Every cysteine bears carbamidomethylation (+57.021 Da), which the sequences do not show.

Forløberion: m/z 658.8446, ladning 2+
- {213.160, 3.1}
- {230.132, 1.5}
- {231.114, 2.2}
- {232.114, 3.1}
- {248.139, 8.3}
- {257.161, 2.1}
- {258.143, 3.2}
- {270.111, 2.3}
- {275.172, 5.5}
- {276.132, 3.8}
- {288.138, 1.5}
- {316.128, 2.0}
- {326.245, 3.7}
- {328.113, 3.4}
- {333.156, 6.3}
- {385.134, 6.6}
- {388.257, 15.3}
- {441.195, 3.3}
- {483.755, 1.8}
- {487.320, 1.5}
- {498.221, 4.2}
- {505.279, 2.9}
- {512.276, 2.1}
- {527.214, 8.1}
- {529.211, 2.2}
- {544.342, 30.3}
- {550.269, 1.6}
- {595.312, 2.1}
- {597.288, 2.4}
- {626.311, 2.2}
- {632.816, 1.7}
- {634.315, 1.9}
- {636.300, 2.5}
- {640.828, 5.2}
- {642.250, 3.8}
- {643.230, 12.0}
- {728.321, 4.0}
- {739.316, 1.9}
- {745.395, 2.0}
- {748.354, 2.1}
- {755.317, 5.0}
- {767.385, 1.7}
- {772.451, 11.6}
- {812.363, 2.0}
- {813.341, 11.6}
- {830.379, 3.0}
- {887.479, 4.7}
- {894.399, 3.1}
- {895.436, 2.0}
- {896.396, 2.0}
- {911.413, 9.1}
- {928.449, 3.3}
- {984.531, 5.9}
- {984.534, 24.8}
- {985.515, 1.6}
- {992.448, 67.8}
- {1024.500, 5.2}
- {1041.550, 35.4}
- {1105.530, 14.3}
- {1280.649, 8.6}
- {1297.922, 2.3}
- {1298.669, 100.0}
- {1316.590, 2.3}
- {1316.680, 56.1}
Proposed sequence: QFGPDDLGVIQK
Match confidence: 99%
Molecular formula: C59H93N15O19
Monoisotopic mass: 1315.6772 Da
Precursor error: -1.9 ppm
Share of listed intensity explained: 51%
Cleavages seen: 8 of 11
Source protein: phosphoglycolate phosphatase (Amuc_0718, B2UQ20)
Species: Akkermansia muciniphila
Residues whose order the peaks leave open: Q1-F2, D6-L7, Q11-K12
Matched peaks:
m/z 248.14: a2
m/z 257.16: y2-H2O
m/z 258.14: y2-NH3
m/z 275.17: y2
m/z 276.13: b2
m/z 316.13: b3-NH3
m/z 328.11: internal PDD
m/z 333.16: b3
m/z 385.13: internal GPDD
m/z 388.26: y3
m/z 441.20: internal PDDL
m/z 483.76: y9-H2O 2+
m/z 487.32: y4
m/z 512.28: y10-H2O 2+
m/z 527.21: b5-H2O
m/z 544.34: y5
m/z 597.29: internal PDDLGV
m/z 642.25: b6-H2O
m/z 643.23: b6-NH3
m/z 772.45: y7
m/z 812.36: b8-H2O
m/z 813.34: b8-NH3
m/z 830.38: b8
m/z 887.48: y8
m/z 911.41: b9-H2O
m/z 984.53: y9
m/z 1024.50: b10-H2O
m/z 1041.55: y10
m/z 1316.68: p
Likely also present: LVIPM(ox)NEGPFGK (2+, m/z 659.34): b2 213.16, y6 634.32, y7 748.35, y9 992.45, y10 1105.53

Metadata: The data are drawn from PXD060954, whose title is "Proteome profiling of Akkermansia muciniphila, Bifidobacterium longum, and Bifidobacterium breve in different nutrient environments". Derived from Akkermansia muciniphila ATCC BAA-835. Protease: trypsin. Measurements were performed with timsTOF Pro as the instrument.